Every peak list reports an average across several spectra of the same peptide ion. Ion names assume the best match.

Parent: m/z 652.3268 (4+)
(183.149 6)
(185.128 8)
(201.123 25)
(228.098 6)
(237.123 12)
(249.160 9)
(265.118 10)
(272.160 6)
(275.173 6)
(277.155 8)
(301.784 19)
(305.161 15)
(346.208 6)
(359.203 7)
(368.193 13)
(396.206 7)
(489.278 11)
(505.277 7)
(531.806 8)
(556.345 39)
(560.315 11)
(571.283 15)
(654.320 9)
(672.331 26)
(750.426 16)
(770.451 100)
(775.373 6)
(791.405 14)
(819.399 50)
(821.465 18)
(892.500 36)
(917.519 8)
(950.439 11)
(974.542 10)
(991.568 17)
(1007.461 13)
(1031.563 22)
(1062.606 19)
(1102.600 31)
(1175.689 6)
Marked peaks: 275.173 (y2 +QK), 346.208 (y3 +A), 556.345 (y5 +PL), 750.426 (y7 +GH), 821.465 (y8 +A), 892.500 (y9 +A), 991.568 (y10 +V), 1062.606 (y11 +A), 531.806 (y11^2), 1175.689 (y12 +L), 359.203 (b3 +TTR), 571.283 (b5 +PD), 672.331 (b6 +T), 819.399 (b7 +F), 950.439 (b8 +M), 1007.461 (b9 +G), 974.542 (y10-NH3), 654.320 (b6-H2O), 791.405 (a7), 185.128 (int LA), 237.123 (int TY-CO), 249.160 (int YL-CO), 265.118 (int TY), 277.155 (int YL)
Peptide: TTRPDTFMGC[Carbamidomethyl]TYLAVAAGHPLAQK - very high, 99%
PTMs: carbamidomethylation on C10; Chemical formula: C114H180N32O34S2; Share of listed intensity explained: 56%; Bonds covered: 15 of 23; Protein match: Leucine--tRNA ligase (leuS, P07813); Organism: Escherichia coli

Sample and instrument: Taxonomy: Escherichia coli. Fragmentation method: HCD.